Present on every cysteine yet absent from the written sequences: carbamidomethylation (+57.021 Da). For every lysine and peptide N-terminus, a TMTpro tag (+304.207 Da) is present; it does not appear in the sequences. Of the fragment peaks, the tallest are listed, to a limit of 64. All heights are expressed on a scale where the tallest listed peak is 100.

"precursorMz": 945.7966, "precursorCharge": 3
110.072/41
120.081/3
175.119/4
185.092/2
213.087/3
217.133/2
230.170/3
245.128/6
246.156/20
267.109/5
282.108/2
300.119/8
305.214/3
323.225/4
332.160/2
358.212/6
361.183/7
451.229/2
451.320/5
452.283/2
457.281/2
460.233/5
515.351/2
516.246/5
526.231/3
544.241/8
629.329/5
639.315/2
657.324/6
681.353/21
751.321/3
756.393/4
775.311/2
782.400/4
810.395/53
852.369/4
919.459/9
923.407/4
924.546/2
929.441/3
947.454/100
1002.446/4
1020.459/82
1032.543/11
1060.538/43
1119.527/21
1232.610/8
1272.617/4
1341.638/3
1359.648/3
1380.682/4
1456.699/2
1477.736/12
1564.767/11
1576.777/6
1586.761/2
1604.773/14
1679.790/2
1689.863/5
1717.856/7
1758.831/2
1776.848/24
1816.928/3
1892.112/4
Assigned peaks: 175.119 is y1+ | 246.156 is y2+ | 361.183 is y3+ | 751.321 is y7+ | 852.369 is y8+ | 923.407 is y9+ | 1020.459 is y10+ | 1119.527 is y11+ | 1232.610 is y12+ | 452.283 is b1+ | 681.353 is b3+ | 810.395 is b4+ | 947.454 is b5+ | 1060.538 is b6+ | 1272.617 is b8+ | 1359.648 is b9+ | 1456.699 is b10+ | 1002.446 is y10-H2O+ | 1758.831 is y17-NH3+ | 929.441 is b5-H2O+ | 1341.638 is b9-H2O+ | 782.400 is a4+ | 919.459 is a5+ | 1032.543 is a6+ | 185.092 is internal-SP | 213.087 is internal-PD | 217.133 is internal-PF-CO | 245.128 is internal-PF | 267.109 is internal-EH | 282.108 is internal-PDS-H2O | 300.119 is internal-PDS | 332.160 is internal-SPF | 358.212 is internal-PFI | 457.281 is internal-PFIV | 544.241 is internal-PDSPF | 657.324 is internal-PDSPFI | 110.072 is immonium H | 120.081 is immonium F | 305.214 is intact tag
Likeliest peptide: FNDEHIPDSPFIVPATSTSDDAR (high)
Mods: only the fixed ones
Formula: C118[13C]7H188N30[15N]2O43
Calculated mass: 2834.3684 Da
Precursor error: -0.1 ppm
Share of listed intensity explained: 79%
From protein: Filamin-A isoform X1 (FLNA, A0A9F2N943)
Protein positions: 2319-2341
Species: Python bivittatus
Order not shown by the fragments: N2-D3, P7-D8, S17-D20

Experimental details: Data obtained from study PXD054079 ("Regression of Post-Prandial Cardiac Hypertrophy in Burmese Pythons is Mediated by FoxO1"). The sample analysed here came from Python bivittatus. Conditions of this sample: material: heart ventricle tissue; mixed: pooled feeding timepoints (TMT multiplex). The protease here was trypsin. Spectra from Q Exactive HF-X. These are deconvoluted peaks, so an ion of higher charge, the precursor included, can appear at its 1+ m/z.